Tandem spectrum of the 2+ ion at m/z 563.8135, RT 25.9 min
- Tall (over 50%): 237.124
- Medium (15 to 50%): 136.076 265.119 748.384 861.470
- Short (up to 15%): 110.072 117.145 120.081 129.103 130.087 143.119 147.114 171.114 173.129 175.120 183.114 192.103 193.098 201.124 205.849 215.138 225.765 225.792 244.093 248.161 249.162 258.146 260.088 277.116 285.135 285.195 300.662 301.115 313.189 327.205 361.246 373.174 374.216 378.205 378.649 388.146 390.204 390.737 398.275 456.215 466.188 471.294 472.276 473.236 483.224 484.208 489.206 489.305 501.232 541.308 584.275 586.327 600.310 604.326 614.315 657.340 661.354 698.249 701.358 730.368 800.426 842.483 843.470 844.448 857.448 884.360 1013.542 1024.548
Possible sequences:
#1 IGVGVTPEAQR, 90%
Mods: none
Calculated mass: 1125.6142 Da
Precursor mass error: -1.6 ppm
Explained intensity: 12%
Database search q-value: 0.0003
Observed mass: 1125.612 Da
Residues whose order the peaks leave open: P7-E8, A9-Q10
Fragment ions:
a2: 143.119
b2: 171.114
y1: 175.120
y5++: 300.662
b4: 327.205
y3: 374.216
y5: 600.310
y6: 701.358
y7: 800.426
y8: 857.448
y10: 1013.542
Looks chimeric with: TYISGDQLTK (2+, m/z 563.29): y1 147.114, y2 248.161, b2 265.119, y3 361.246, b3 378.205, y4 489.305, y6 661.354, y7 748.384, y8 861.470

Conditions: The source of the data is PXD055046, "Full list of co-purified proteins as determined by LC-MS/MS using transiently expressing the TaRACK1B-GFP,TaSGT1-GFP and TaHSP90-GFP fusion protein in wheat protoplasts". The sample was sourced from Triticum aestivum. The sample: material: protoplasts; genotype: transient expression of TaSGT1-GFP; treatment: bait TaSGT1-GFP; time: 16 h after transfection; extract: immunoprecipitation eluate. enzyme=trypsin. Acquired with HCD fragmentation.